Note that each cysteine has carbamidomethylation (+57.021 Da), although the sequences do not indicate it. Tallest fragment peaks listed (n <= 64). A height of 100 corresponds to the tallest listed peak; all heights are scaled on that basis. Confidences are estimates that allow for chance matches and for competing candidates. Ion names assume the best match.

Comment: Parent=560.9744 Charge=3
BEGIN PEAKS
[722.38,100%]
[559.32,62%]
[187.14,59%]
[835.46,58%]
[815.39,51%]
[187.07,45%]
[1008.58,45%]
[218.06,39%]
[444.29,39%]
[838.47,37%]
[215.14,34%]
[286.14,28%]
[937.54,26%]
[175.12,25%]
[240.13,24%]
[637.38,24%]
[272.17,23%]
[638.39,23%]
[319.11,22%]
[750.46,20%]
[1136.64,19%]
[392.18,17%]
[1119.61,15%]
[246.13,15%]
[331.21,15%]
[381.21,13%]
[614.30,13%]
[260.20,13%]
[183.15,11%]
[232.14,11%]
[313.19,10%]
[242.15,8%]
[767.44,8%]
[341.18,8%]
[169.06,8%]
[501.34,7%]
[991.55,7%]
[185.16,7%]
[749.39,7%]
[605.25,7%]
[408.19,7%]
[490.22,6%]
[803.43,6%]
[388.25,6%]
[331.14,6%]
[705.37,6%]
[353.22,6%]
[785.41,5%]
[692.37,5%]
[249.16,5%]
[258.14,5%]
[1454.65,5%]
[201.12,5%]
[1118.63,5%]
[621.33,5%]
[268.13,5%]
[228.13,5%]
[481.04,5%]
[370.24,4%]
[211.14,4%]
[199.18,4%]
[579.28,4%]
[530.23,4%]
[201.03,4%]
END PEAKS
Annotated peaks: 260.20: y2 +LK | 388.25: y3 +Q | 501.34: y4 +L | 767.44: y6 +EH | 838.47: y7 +A | 937.54: y8 +V | 1008.58: y9 +A | 1136.64: y10 +Q | 215.14: b2 +IT | 370.24: y3-H2O | 991.55: y9-NH3 | 1118.63: y10-H2O | 1119.61: y10-NH3 | 187.14: a2 | 242.15: AVA internal | 319.11: TGC internal | 331.14: GCI internal
ID: ITGCIQAVAEHLQLK
Reliability: 0.99
PTMs: only the fixed ones | Chemical formula: C73H125N21O22S | Precursor mass error: -0.9 ppm | Explained intensity: 29% | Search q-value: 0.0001 | Protein match: Glutamate--tRNA ligase (gltX, Q9XCL6) | Protein positions: 416-430 | Taxon: Pseudomonas aeruginosa | Order taken from the database: I1-T2, G3-I5, E10-H11, L14-K15
Probably co-isolated: GRPLVNLLPLDEGER (3+), giving 175.12: y1 | 490.22: y4 | 605.25: y5 | 637.38: b6 | 750.46: b7 | 815.39: y7

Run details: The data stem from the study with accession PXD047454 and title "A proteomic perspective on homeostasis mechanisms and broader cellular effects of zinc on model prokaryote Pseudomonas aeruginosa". The sample comes from Pseudomonas aeruginosa PAO1. Experimental condition: material: cells; medium: M9 minimal medium; time: 16 h (mid-log phase). Digested with trypsin. The experiment used Q Exactive as its mass spectrometer.